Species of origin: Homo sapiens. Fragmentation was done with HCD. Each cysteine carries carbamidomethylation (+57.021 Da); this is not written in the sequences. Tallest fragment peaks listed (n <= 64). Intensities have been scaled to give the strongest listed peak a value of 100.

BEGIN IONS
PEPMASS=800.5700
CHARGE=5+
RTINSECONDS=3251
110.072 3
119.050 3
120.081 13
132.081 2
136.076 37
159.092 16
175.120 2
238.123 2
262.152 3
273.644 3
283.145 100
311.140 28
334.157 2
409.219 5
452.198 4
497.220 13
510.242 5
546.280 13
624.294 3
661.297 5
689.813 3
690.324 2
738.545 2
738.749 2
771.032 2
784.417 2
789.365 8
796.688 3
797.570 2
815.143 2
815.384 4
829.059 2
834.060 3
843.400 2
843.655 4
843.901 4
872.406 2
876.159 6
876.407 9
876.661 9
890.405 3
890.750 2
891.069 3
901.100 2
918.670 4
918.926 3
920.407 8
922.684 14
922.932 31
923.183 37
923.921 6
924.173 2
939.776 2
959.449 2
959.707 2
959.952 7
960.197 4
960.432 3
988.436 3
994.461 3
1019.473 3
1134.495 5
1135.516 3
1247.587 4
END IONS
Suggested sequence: YFWMN(+0.98)GDRIDSLLENDRQQTHMLDVMQDHFSR - uncertain, 40% / YFWMNGDRIDSLLENDRQQTHMLDVMQDHFSR picked at isotope +1 - outside chance, 30% / YFWMNGDRIDSLLEN(+0.98)DRQQTHMLDVMQDHFSR - outside chance, 5% / YFWMNGDRIDSLLENDRQ(+0.98)QTHMLDVMQDHFSR - outside chance, 5% / something else - outside chance, 20%
From protein: Clusterin (CLU, P10909)
Fragment ions (first sequence): 110.072 (immonium H); 120.081 (immonium F); 136.076 (immonium Y); 159.092 (immonium W); 175.120 (y1); 262.152 (y2); 273.644 (y4++); 283.145 (a2); 311.140 (b2); 334.157 (internal FW); 409.219 (y3); 452.198 (y7-NH3++); 497.220 (b3); 510.242 (y8++); 546.280 (y4); 624.294 (y10++); 689.813 (y11++); 738.545 (y30^5); 738.749 (y30^5 isotope); 789.365 (y6); 834.060 (y20+++); 920.407 (y7); 1019.473 (y8); 1134.495 (y9); 1247.587 (y10)